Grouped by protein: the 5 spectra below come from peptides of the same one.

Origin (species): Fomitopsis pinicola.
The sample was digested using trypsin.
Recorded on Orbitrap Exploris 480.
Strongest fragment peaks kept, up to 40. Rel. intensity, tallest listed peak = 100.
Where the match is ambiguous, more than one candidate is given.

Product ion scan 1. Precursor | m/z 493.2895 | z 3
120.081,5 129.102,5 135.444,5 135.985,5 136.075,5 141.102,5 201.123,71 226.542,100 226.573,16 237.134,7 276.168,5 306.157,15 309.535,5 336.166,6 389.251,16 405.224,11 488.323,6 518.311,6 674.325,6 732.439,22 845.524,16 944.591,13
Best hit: DIPAHVLPFVITR, confident, 99%
Matched peaks:
120.081,5[F immonium] 129.102,5[?] 135.444,5[?] 135.985,5[?] 136.075,5[?] 141.102,5[?] 201.123,71[a2] 226.542,100[?] 226.573,16[?] 237.134,7[int HV] 276.168,5[y2] 306.157,15[int PAH] 309.535,5[?] 336.166,6[?] 389.251,16[y3] 405.224,11[int PAHV] 488.323,6[y4] 518.311,6[int PAHVL] 674.325,6[?] 732.439,22[y6] 845.524,16[y7] 944.591,13[y8]

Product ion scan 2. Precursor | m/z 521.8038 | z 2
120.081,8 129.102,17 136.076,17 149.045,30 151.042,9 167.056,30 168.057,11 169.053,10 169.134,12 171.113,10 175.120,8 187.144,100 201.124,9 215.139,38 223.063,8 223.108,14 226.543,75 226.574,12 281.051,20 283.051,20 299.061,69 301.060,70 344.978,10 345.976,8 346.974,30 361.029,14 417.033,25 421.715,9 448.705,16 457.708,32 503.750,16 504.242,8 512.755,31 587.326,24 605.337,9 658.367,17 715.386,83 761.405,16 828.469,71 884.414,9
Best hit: TIIGAGGQGLR, confident, 99%
Matched peaks:
120.081,8[?] 129.102,17[?] 136.076,17[?] 149.045,30[?] 151.042,9[?] 167.056,30[?] 168.057,11[?] 169.053,10[?] 169.134,12[?] 171.113,10[?] 175.120,8[y1] 187.144,100[a2] 201.124,9[?] 215.139,38[b2] 223.063,8[?] 223.108,14[?] 226.543,75[?] 226.574,12[?] 281.051,20[?] 283.051,20[?] 299.061,69[?] 301.060,70[?] 344.978,10[?] 345.976,8[?] 346.974,30[?] 361.029,14[?] 417.033,25[?] 421.715,9[?] 448.705,16[?] 457.708,32[?] 503.750,16[?] 504.242,8[?] 512.755,31[?] 587.326,24[y6] 605.337,9[?] 658.367,17[y7] 715.386,83[y8] 761.405,16[?] 828.469,71[y9] 884.414,9[?]

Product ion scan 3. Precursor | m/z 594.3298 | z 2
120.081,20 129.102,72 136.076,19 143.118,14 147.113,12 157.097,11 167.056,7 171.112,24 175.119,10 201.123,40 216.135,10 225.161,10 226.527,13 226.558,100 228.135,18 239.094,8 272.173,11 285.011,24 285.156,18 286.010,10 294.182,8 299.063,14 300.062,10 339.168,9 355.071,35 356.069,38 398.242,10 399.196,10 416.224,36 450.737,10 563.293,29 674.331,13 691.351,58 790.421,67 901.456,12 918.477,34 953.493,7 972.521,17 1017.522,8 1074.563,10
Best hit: LGVQVQFPGSR, confident, 99%
Matched peaks:
120.081,20[F immonium] 129.102,72[int GV-CO] 136.076,19[?] 143.118,14[a2] 147.113,12[?] 157.097,11[int GV] 167.056,7[?] 171.112,24[b2] 175.119,10[y1] 201.123,40[?] 216.135,10[?] 225.161,10[?] 226.527,13[?] 226.558,100[?] 228.135,18[int VQ] 239.094,8[?] 272.173,11[?] 285.011,24[?] 285.156,18[int GVQ] 286.010,10[?] 294.182,8[?] 299.063,14[?] 300.062,10[?] 339.168,9[?] 355.071,35[?] 356.069,38[?] 398.242,10[b4] 399.196,10[y4-NH3] 416.224,36[y4] 450.737,10[y8-H2O 2+] 563.293,29[y5] 674.331,13[y6-NH3] 691.351,58[y6] 790.421,67[y7] 901.456,12[y8-NH3] 918.477,34[y8] 953.493,7[?] 972.521,17[?] 1017.522,8[?] 1074.563,10[y10]

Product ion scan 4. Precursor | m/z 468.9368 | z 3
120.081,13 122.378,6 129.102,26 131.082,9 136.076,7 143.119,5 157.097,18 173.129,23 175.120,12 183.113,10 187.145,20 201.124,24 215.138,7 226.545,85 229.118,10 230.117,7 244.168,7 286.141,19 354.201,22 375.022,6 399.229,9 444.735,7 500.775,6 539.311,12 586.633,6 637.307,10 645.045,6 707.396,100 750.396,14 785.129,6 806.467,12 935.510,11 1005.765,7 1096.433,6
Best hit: VTLGVEVPAVQHR, confident, 99%
Matched peaks:
120.081,13[?] 122.378,6[?] 129.102,26[int GV-CO] 131.082,9[?] 136.076,7[?] 143.119,5[?] 157.097,18[int GV] 173.129,23[a2] 175.120,12[y1] 183.113,10[b2-H2O] 187.145,20[int TL-CO] 201.124,24[b2] 215.138,7[int TL] 226.545,85[?] 229.118,10[int VE] 230.117,7[?] 244.168,7[?] 286.141,19[int GVE] 354.201,22[y6 2+] 375.022,6[?] 399.229,9[int LGVE] 444.735,7[?] 500.775,6[?] 539.311,12[y4] 586.633,6[?] 637.307,10[?] 645.045,6[?] 707.396,100[y6] 750.396,14[?] 785.129,6[?] 806.467,12[y7] 935.510,11[y8] 1005.765,7[?] 1096.433,6[?]

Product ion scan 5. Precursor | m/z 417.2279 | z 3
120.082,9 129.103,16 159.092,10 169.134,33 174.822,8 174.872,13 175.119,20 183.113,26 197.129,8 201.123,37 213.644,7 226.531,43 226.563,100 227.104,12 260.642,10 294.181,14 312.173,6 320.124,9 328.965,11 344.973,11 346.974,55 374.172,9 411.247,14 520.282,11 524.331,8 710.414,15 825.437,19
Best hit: EVPVDWLVHR, confident, 99%
Matched peaks:
120.082,9[?] 129.103,16[?] 159.092,10[W immonium] 169.134,33[?] 174.822,8[?] 174.872,13[?] 175.119,20[y1] 183.113,26[?] 197.129,8[?] 201.123,37[a2] 213.644,7[?] 226.531,43[?] 226.563,100[?] 227.104,12[?] 260.642,10[?] 294.181,14[?] 312.173,6[?] 320.124,9[?] 328.965,11[?] 344.973,11[?] 346.974,55[?] 374.172,9[?] 411.247,14[y3] 520.282,11[?] 524.331,8[y4] 710.414,15[y5] 825.437,19[y6]

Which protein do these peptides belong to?
K Homology domain-containing protein (FOMPIDRAFT_1024915, S8FH79, Fomitopsis schrenkii).

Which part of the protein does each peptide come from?
DIPAHVLPFVITR (265-277), EVPVDWLVHR (478-487), TIIGAGGQGLR (895-905), VTLGVEVPAVQHR (963-975), LGVQVQFPGSR (992-1002).

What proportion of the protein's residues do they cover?
They cover 5% of the protein, 58 of its 1245 residues.